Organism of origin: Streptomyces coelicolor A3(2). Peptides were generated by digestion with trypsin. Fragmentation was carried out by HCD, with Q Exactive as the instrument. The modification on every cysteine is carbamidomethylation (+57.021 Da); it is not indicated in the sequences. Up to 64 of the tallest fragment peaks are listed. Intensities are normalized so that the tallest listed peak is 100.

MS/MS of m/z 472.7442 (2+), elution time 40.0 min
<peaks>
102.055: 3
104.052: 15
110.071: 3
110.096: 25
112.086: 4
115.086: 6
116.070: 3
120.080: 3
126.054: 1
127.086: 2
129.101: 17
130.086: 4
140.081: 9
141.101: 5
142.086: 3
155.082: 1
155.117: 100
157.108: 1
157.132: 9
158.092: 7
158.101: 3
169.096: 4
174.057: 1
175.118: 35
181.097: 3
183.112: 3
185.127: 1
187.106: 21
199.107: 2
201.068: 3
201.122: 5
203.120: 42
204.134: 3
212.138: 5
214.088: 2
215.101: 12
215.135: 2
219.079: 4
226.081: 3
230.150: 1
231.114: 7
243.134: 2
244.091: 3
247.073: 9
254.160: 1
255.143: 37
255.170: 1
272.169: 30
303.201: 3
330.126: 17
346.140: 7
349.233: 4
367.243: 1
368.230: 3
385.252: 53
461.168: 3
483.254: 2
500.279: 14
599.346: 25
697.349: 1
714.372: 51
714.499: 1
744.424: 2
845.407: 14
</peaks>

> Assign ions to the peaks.
| m/z | ion |
|---|---|
| 104.052 | immonium M |
| 112.086 | immonium R-NH3 |
| 157.108 | y1-H2O |
| 158.092 | y1-NH3 |
| 175.118 | y1 |
| 187.106 | int(DV-CO) |
| 203.120 | a2 |
| 215.101 | int(DV) |
| 219.079 | int(MD-CO) |
| 231.114 | b2 |
| 247.073 | int(MD) |
| 254.160 | y2-H2O |
| 255.143 | y2-NH3 |
| 272.169 | y2 |
| 330.126 | int(DVD) |
| 346.140 | b3 |
| 367.243 | y3-H2O |
| 368.230 | y3-NH3 |
| 385.252 | y3 |
| 461.168 | int(MDVD) |
| 483.254 | y4-NH3 |
| 500.279 | y4 |
| 599.346 | y5 |
| 697.349 | y6-NH3 |
| 714.372 | y6 |
| 845.407 | y7 |

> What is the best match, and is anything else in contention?
VMDVDIPR - very high, 99%